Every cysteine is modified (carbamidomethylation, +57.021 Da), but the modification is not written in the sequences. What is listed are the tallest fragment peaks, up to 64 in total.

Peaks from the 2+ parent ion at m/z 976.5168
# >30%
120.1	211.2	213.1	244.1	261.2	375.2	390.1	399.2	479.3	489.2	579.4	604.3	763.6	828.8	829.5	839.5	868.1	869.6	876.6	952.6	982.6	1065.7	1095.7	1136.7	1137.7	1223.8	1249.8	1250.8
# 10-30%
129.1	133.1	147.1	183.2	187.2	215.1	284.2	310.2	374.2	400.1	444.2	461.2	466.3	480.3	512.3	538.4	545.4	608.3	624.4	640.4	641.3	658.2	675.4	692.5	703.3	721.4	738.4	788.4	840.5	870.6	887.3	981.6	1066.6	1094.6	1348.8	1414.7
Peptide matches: {"DVCNDVLALLTNHLINK": "99%"}
Precursor mass error: -0.3 ppm
Backbone bonds with an ion: 14 of 16
From protein: 14-3-3 domain-containing protein (A0A913XGI1)
Protein positions: 96-112
Order taken from the database: D1-V2, H13-L14
Assignments:
| m/z | ion |
|---|---|
| 1249.8 | y11 |
| 1136.7 | y10 |
| 952.6 | y8 |
| 1065.7 | y9 |
| 604.3 | b5 |
| 1137.7 | y10 isotope |
| 1250.8 | y11 isotope |
| 839.5 | y7 |
| 869.6 | y15++ |
| 489.2 | b4 |
| 375.2 | b3 |
| 261.2 | y2 |
| 887.3 | b8 |
| 738.4 | y6 |
| 1348.8 | y12 |
| 129.1 | y1-H2O |
| 1066.6 | y9 isotope |
| 147.1 | y1 |
| 721.4 | y6-NH3 |
| 703.3 | b6 |
| 840.5 | y7 isotope |
| 187.2 | a2 |
| 624.4 | y5 |
| 788.4 | a7 |
| 215.1 | b2 |
| 374.2 | y3 |
| 675.4 | a6 or y12++ |
| 461.2 | a4 |

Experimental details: Sample organism: Exaiptasia diaphana. Experimental condition: material: host tissue fraction (symbionts removed). The proteins underwent trypsin digestion. Instrument used: Orbitrap Fusion Lumos. Fragmentation used: HCD. The fragment scans are low resolution (about ±0.5 m/z).